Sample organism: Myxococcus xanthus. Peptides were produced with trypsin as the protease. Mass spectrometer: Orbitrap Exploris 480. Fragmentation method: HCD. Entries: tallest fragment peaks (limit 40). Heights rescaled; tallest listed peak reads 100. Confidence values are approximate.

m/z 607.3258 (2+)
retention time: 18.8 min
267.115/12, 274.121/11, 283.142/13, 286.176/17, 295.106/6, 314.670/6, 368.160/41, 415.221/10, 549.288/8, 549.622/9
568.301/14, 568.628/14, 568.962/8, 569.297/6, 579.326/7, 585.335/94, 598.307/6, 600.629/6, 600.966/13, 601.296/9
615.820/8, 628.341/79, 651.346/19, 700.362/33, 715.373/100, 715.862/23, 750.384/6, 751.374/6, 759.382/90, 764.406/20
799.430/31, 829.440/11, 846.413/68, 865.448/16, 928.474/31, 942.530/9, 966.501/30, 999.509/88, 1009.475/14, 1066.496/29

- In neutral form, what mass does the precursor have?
  1212.637 Da [(m/z − 1.00728) × 2].

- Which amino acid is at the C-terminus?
  Arginine, symbol R.

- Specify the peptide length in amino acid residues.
  Residues: 11.

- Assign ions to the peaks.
  * 585.335 = y5
* 700.362 = y6 +D
* 799.430 = y7 +V
* 928.474 = y8 +E
* 999.509 = y9 +A
* 286.176 = b3 +TLA
* 415.221 = b4 +E

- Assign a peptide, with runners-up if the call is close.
  TLAEVDPEIAR
Match probability: 99%
Likely also present: FGYMSPEQVR (2+), giving b3 368.160, y5 628.341, y6 715.373, y7 846.413, y8 1009.475, y9 1066.496